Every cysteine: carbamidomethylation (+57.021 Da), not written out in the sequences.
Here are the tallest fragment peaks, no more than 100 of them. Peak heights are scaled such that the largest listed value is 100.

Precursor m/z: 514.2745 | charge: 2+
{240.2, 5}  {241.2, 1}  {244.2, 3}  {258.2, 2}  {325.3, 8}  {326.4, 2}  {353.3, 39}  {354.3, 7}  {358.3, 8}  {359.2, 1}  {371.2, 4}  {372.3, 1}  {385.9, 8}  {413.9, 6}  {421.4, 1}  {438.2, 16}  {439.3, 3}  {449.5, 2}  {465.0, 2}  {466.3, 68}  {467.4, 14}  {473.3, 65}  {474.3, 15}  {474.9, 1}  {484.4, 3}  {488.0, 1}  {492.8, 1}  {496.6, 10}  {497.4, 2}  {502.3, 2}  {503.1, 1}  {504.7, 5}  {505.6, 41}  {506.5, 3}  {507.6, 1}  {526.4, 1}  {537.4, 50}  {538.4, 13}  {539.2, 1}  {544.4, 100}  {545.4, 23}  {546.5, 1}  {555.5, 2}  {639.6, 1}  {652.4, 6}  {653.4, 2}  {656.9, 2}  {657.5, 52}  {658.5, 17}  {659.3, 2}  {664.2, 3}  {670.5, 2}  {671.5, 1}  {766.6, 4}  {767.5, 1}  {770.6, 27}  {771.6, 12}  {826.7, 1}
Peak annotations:
244.2 y2+
358.3 y3+
473.3 y4+
544.4 y5+
657.5 y6+
770.6 y7+
385.9 y7++
258.2 b2+
371.2 b3+
484.4 b4+
670.5 b6+
240.2 b2-H2O+
353.3 b3-H2O+
466.3 b4-H2O+
537.4 b5-H2O+
652.4 b6-H2O+
766.6 b7-H2O+
505.6 precursor-H2O++
359.2 y3+ isotope
372.3 b3+ isotope
474.3 y4+ isotope
545.4 y5+ isotope
658.5 y6+ isotope
671.5 b6+ isotope
771.6 y7+ isotope
Proposed sequence: EQILADNPK (0.99)
Modified residues: none
Elemental formula: C44H74N12O16
Theoretical neutral mass: 1026.5346 Da
Error: -0.1 ppm
Measured neutral mass: 1026.534 Da
Stretches of unproven order: E1-Q2, P8-K9

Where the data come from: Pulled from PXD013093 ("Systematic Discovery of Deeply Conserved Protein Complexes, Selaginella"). The sample was obtained from Selaginella moellendorffii. Sample conditions: run type: fraction series; material: green tissue; extract: native protein extract, size exclusion chromatography; fraction: SEC fraction 30. Proteins were cut into peptides with trypsin. MS instrument: Orbitrap Fusion Lumos. MS2 resolution: low (0.5 m/z tolerance).